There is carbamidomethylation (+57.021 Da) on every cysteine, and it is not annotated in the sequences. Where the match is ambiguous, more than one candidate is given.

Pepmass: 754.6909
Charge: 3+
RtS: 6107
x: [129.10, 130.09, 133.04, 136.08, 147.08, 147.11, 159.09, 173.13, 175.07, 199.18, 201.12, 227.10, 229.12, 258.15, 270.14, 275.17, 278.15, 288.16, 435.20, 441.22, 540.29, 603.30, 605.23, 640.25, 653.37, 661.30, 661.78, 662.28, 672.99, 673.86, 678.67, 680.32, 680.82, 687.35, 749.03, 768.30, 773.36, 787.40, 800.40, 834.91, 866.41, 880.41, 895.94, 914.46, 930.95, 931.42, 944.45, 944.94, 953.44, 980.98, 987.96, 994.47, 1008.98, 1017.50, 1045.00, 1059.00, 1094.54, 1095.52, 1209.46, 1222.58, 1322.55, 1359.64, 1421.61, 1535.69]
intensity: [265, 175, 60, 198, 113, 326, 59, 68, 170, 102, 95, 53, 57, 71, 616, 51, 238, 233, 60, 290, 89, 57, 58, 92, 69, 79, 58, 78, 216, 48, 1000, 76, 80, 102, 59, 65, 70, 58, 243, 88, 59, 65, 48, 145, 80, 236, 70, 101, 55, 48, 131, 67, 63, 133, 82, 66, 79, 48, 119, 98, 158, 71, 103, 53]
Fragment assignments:
147.11 y(1) +K
278.15 y(2) +M
441.22 y(3) +Y
540.29 y(4) +V
653.37 y(5) +I
1222.58 y(9)
1359.64 y(10) +H
680.32 y(10)(2+)
773.36 y(11)(2+) +W
931.42 y(15)(2+)
987.96 y(16)(2+) +L
175.07 b(2) +SS
288.16 b(3) +L
129.10 y(1)-H2O
130.09 y(1)-NH3
270.14 b(3)-H2O
147.08 a(2)
173.13 SL-CO internal
201.12 SL internal
229.12 DI internal
258.15 LGS internal
136.08 Y immonium
159.09 W immonium
680.82 y(10)(2+) M+1
Matches:
* SSLLGSGDWHQYYDIVYMK, 0.99
Mods: none | Elemental formula: C104H148N24O31S | Precursor error: +2.0 ppm | Backbone bonds with an ion: 11 of 18 | Observed mass: 2261.051 Da | Stretches of unproven order: G5-D8, Q11-D14

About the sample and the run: For digestion, trypsin was used. These are HCD spectra acquired on Orbitrap Exploris 480.